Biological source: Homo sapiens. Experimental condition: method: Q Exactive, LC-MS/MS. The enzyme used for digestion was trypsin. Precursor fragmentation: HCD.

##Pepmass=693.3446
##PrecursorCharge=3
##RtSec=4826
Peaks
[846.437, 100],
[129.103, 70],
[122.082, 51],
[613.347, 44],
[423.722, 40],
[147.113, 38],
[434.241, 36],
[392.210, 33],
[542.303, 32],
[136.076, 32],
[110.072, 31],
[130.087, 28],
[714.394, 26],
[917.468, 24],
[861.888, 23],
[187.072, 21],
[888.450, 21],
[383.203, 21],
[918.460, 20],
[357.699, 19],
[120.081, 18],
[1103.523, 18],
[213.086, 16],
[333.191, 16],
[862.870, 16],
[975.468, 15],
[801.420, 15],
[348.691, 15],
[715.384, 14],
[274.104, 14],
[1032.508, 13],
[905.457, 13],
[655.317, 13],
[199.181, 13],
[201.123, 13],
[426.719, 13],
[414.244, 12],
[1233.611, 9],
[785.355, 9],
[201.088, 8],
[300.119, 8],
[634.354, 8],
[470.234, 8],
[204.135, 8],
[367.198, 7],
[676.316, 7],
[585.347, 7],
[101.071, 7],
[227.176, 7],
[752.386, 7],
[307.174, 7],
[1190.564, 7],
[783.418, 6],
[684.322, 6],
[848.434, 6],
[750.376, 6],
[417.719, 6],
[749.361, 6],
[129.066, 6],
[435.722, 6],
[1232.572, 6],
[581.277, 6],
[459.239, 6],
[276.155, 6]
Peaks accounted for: 147.113 [y1], 333.191 [y2], 434.241 [y3], 634.354 [y5], 846.437 [y7], 423.722 [y7(2+)], 917.468 [y8], 459.239 [y8(2+)], 1103.523 [y10], 1190.564 [y11], 414.244 [b4], 542.303 [b5], 613.347 [b6], 307.174 [b6(2+)], 714.394 [b7], 357.699 [b7(2+)], 801.420 [b8], 888.450 [b9], 975.468 [b10], 1032.508 [b11], 581.277 [b12(2+)], 1232.572 [b13], 129.103 [y1-H2O], 130.087 [y1-NH3], 348.691 [b7-H2O(2+)], 783.418 [b8-H2O], 392.210 [b8-H2O(2+)], 435.722 [b9-H2O(2+)], 585.347 [a6], 187.072 [internal-GE], 201.088 [internal-EA], 201.123 [internal-SI], 213.086 [internal-PD], 274.104 [internal-SGE], 300.119 [internal-PDS], 101.071 [imm(Q)]
Call: RSVAQATSSSGEAPDSITWK
Match confidence: confident, 99%
Mods: none
Theoretical neutral mass: 2077.0076 Da
Intensity explained: 67%
Order taken from the database: R1-A4, P14-D15, S16-I17